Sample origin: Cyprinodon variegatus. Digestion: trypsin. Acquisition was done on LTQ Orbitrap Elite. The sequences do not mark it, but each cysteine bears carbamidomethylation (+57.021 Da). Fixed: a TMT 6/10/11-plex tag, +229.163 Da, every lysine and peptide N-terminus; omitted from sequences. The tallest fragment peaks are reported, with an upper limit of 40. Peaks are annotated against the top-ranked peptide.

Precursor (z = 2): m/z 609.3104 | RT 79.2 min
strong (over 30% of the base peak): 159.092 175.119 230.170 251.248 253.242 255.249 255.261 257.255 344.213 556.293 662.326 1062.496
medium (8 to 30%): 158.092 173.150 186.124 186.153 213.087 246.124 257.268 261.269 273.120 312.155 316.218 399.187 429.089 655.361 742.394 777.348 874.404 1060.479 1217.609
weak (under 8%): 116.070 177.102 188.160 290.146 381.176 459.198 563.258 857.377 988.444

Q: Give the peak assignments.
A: 175.119 [y1 +R] | 290.146 [y2 +D] | 563.258 [y4 +SW] | 662.326 [y5 +V] | 777.348 [y6 +D] | 874.404 [y7 +P] | 344.213 [b1 +N] | 556.293 [b3 +PD] | 655.361 [b4 +V] | 742.394 [b5 +S] | 158.092 [y1-17] | 273.120 [y2-17] | 459.198 [y3-17] | 857.377 [y7-17] | 316.218 [a1] | 1217.609 [precursor] | 312.155 [internal PDV] | 399.187 [internal PDVS] | 159.092 [W immonium] | 230.170 [cleaved tag]

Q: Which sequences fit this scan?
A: NPDVSWDR (prob. 0.99)

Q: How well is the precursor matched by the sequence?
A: With a calculated m/z of 609.3092, the error comes to +1.9 ppm.

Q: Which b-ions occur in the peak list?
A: b1, b3, b4 and b5.

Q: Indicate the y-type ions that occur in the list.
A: y1, y2, y4, y5, y6 and y7.

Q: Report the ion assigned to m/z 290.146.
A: The identity of the m/z 290.146 peak is y2: the last 2 residues (DR), charge 1+.